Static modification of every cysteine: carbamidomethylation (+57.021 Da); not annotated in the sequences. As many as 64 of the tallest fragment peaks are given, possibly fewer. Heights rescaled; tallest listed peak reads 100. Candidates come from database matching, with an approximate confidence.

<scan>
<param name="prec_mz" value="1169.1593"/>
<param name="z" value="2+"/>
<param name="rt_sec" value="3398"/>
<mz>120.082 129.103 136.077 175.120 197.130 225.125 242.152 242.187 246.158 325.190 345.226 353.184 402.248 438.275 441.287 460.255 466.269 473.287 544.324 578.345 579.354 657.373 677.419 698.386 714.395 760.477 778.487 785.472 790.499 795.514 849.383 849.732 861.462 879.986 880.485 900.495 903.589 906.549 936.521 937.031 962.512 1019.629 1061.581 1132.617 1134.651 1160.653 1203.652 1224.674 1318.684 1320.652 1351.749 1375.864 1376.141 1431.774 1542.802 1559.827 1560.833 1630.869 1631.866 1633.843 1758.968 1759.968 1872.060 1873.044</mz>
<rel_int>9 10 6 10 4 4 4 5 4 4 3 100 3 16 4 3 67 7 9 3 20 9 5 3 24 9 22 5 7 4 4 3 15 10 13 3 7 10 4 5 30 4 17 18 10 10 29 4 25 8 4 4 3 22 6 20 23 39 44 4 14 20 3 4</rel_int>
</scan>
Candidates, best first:
1. [Gln->pyro-Glu]-QLQLLKAQLDAAVTFGPSQVAR, probability 99%
Modified residues: cyclisation to pyroglutamate on the N-terminus
Calculated mass: 2336.2852 Da
Explained intensity: 86%
Bond coverage: 19 of 21
Protein: Arylsulfatase A (ARSA, P15289)
Protein positions: 458-479
Neutral mass: 2336.304 Da
Marked peaks:
120.082 F immonium
175.120 y1+
197.130 a2+
225.125 b2+
242.152 internal LQ
242.187 internal LK
246.158 y2+
325.190 a3+
345.226 y3+
353.184 b3+
438.275 a4+
441.287 internal LKAQ
466.269 b4+
473.287 y4+
579.354 b5+
657.373 y6+
714.395 y7+
760.477 b7-H2O+
778.487 b7+
861.462 y8+
879.986 y17++
880.485 y17++ isotope
906.549 b8+
936.521 y18++
962.512 y9+
1019.629 b9+
1061.581 y10+
1132.617 y11+
1134.651 b10+
1160.653 precursor-NH3++
1203.652 y12+
1318.684 y13+
1431.774 y14+
1542.802 y15-NH3+
1559.827 y15+
1560.833 y15+ isotope
1630.869 y16+
1631.866 y16+ isotope
1758.968 y17+
1759.968 y17+ isotope
1872.060 y18+

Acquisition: Taxon: Homo sapiens. The proteins had been digested by trypsin. Spectra were acquired by HCD fragmentation.